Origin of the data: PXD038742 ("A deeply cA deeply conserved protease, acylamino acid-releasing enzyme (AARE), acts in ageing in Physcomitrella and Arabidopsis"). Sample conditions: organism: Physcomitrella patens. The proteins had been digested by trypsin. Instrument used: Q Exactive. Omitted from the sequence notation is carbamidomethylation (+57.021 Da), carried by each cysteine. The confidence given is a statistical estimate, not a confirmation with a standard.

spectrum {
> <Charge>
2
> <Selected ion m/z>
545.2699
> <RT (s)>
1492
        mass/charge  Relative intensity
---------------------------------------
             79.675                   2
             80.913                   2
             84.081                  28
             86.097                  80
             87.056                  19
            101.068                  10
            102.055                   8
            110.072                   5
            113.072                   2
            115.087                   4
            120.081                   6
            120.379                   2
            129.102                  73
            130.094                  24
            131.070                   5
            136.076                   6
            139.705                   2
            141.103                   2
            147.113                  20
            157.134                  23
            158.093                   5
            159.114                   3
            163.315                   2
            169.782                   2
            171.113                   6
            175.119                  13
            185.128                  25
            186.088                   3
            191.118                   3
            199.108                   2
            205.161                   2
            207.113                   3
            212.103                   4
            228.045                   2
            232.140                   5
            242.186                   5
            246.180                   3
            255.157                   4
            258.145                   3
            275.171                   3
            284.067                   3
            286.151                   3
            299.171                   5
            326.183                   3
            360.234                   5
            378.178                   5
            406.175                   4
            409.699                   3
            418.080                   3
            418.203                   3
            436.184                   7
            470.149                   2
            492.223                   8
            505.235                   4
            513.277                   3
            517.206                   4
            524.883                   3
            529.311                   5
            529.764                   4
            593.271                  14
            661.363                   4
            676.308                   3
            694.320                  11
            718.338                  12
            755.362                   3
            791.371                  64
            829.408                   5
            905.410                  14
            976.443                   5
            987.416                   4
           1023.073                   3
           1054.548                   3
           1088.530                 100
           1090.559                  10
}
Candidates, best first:
  IANPTTGCQK - near certain, 99%
Chemical formula: C44H76N14O16S; Calculated mass: 1088.5284 Da; Mass error: -2.9 ppm; Explained intensity: 53%; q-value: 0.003; Stretches of unproven order: G7-C8
Ions assigned:
| m/z | ion |
|---|---|
| 86.097 | imm L/I |
| 129.102 | y1-H2O |
| 791.371 | y7 |
| 84.081 | imm K-NH3 |
| 185.128 | b2 |
| 157.134 | a2 |
| 147.113 | y1 |
| 87.056 | imm N |
| 593.271 | y5 |
| 905.410 | y8 |
| 694.320 | y6 |
| 492.223 | y4 |
| 299.171 | b3 |
| 976.443 | y9 |
| 517.206 | int. PTTGC |
| 258.145 | y2-NH3 |
| 676.308 | y6-H2O |
| 275.171 | y2 |